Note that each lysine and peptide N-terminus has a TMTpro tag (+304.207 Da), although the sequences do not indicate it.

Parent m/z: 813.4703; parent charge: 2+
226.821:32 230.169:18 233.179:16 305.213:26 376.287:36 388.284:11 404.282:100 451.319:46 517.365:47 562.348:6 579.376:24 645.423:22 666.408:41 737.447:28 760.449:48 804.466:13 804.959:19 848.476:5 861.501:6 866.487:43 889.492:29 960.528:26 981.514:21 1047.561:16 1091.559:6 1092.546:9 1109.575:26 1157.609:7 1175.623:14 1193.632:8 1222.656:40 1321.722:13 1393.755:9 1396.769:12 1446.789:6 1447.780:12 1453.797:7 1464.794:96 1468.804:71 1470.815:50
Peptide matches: {"VIQDEASQK": "99%"}
Modified residues: only the fixed ones
Calculated mass: 1624.9281 Da
Share of listed intensity explained: 66%
Taxon: Bdellovibrio bacteriovorus
Measured neutral mass: 1624.926 Da
Order not fixed by the main ion series: none
Fragment assignments: 305.213: tag ion; 376.287: a(1); 404.282: b(1); 451.319: y(1); 517.365: b(2); 562.348: y(2)-17; 579.376: y(2); 645.423: b(3); 666.408: y(3); 737.447: y(4); 760.449: b(4); 804.466: precursor-18^2; 804.959: precursor-17^2; 848.476: y(5)-18; 861.501: a(5); 866.487: y(5); 889.492: b(5); 960.528: b(6); 981.514: y(6); 1047.561: b(7); 1091.559: y(7)-18; 1092.546: y(7)-17; 1109.575: y(7); 1157.609: b(8)-18; 1175.623: b(8); 1222.656: y(8)

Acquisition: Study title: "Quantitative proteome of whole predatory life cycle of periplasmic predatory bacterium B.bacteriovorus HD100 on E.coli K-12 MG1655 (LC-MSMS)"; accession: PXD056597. Species of origin: Bdellovibrio bacteriovorus HD100. Sample conditions: strain: HD100 and K-12 MG1655; material: cell pellet; genotype: wild type; medium: Ca/HEPES buffer. The digestion used trypsin. The experiment used Orbitrap Fusion Lumos as its mass spectrometer.